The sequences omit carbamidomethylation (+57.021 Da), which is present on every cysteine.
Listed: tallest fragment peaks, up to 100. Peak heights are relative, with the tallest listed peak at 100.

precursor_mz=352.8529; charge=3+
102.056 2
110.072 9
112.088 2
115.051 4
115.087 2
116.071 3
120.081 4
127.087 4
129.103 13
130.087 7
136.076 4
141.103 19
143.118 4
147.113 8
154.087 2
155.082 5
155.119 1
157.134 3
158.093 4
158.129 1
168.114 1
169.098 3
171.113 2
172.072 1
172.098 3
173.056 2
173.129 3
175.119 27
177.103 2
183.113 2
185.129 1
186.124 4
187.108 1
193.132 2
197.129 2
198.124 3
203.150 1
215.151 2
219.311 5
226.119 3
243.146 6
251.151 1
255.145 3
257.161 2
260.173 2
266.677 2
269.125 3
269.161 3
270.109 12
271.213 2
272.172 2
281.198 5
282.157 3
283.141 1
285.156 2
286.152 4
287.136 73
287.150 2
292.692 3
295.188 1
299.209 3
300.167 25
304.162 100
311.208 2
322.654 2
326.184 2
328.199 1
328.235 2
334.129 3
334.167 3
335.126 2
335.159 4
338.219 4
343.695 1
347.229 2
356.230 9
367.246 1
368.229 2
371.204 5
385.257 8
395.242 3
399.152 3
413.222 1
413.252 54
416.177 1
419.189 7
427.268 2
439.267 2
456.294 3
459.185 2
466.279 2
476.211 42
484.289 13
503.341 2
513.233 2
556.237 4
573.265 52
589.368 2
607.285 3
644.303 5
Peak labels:
304.162,y2
287.136,y5²⁺
413.252,b3
573.265,y5
476.211,y4
175.119,y1
300.167,b2
141.103,internal AP-CO
484.289,b4
270.109,internal PGD
385.257,a3
419.189,y3
155.082,internal PG
644.303,y6
556.237,y5-NH3
127.087,internal PG-CO
158.093,y1-NH3
143.118,internal GI-CO
286.152,y2-H2O
395.242,b3-H2O
399.152,internal PGDE
169.098,internal AP
198.124,b3-H2O²⁺
456.294,a4
226.119,internal APG
157.134,internal IA-CO
282.157,b2-H2O
171.113,internal GI
112.088,Imm-R-NH3
102.056,Imm-E
322.654,y6²⁺
272.172,a2
459.185,y4-NH3
173.056,internal GD
215.151,a1
466.279,b4-H2O
283.141,b2-NH3
185.129,internal IA
First choice: K[GG]GIAPGDER [very high, 99%]
Mods: a diglycine remnant of ubiquitin on K1; Elemental formula: C43H73N15O16; Theoretical neutral mass: 1055.5360 Da; Error: +0.8 ppm; Cleavages seen: 7 of 8; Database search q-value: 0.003; Protein match: DNA-dependent protein kinase catalytic subunit (PRKDC, P78527); Taxon: Homo sapiens; Peptide ends: one end was not made by the enzyme

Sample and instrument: Species of origin: Homo sapiens. Lysis in SDC buffer, reduction/alkylation, trypsin/LysC digestion; basic reversed-phase fractionation into 96 fractions concatenated into pools; K-ε-GG antibody diGly enrichment; nanoLC (50 cm C18) on Q Exactive HF-X, DDA Top12 HCD for library. Sample conditions: strain: U2OS; material: cells; treatment: MG132 (proteasome inhibitor); dose: 10 µM; time: 4 h; medium: DMEM with 10% fetal bovine serum; extract: diGly (K-ε-GG) antibody enrichment; fraction: pool P2. The protease here was trypsin. Fragmentation was carried out by HCD.